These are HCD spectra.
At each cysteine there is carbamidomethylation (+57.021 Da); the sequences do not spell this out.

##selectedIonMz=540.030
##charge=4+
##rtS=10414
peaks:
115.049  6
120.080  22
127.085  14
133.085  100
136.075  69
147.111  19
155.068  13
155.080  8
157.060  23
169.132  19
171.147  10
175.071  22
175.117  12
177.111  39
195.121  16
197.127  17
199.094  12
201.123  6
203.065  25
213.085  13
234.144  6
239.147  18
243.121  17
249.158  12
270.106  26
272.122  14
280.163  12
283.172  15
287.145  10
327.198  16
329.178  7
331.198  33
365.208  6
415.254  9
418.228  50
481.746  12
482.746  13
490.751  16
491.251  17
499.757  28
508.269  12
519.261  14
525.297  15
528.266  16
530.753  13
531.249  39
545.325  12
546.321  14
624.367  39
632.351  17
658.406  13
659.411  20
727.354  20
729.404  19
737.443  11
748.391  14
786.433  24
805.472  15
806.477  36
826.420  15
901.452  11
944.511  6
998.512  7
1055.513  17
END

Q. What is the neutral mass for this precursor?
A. The m/z less the proton mass (1.00728), all multiplied by 4, is 2156.091 Da.

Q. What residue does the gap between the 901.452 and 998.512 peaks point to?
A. Delta = 97.060; match: proline (P) (residue mass 97.053).

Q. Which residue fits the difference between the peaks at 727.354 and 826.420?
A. The residue mass of valine (V) is 99.068, which matches the gap of 99.066.

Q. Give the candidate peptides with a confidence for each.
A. SDPVTLNVLYGPDGPTISPSK - confident, 99%

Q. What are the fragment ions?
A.
  136.075 Imm-Y
  418.228 y4
  624.367 int(PVTLNV)
  331.198 y3
  499.757 y10(2+)
  270.106 int(GPD)
  203.065 b2
  786.433 y8
  175.071 a2
  727.354 b7
  729.404 y7
  147.111 y1
  632.351 y6
  491.251 y10-NH3(2+)
  1055.513 y11
  528.266 y11(2+)
  490.751 y10-H2O(2+)
  327.198 int(LNV)
  525.297 int(PVTLN)
  826.420 b8
  272.122 a3
  519.261 y11-H2O(2+)
  901.452 y9
  329.178 int(TLN)
  998.512 y10
  365.208 y7(2+)
  234.144 y2

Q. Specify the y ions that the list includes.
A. y1, y2, y3, y4, y6, y7, y8, y9, y10 and y11.

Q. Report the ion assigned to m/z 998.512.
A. m/z 998.512 = y10; the last 10 residues (PDGPTISPSK), charge 1+.